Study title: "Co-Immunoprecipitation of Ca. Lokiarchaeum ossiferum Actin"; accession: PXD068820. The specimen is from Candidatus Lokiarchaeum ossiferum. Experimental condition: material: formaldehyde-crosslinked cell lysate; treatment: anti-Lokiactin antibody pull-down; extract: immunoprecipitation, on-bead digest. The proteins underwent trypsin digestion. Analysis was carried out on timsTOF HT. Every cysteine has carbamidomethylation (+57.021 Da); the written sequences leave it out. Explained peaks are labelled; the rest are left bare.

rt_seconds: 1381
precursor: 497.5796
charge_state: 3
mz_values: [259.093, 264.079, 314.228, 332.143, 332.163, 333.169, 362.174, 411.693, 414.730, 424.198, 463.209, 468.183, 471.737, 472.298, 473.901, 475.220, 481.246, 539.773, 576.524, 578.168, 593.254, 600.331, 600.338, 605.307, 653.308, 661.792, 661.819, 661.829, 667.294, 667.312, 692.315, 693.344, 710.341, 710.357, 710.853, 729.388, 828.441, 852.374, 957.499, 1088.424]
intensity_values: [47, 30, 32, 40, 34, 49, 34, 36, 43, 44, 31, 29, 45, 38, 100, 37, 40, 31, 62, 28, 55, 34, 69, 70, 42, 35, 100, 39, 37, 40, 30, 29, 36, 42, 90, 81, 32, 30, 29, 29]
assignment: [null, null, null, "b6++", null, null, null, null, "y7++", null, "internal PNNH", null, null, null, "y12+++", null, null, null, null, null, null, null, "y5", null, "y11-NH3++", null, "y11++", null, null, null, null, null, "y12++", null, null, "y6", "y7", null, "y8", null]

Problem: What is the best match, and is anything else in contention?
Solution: {"APNNHEVEELNPK": "99%"}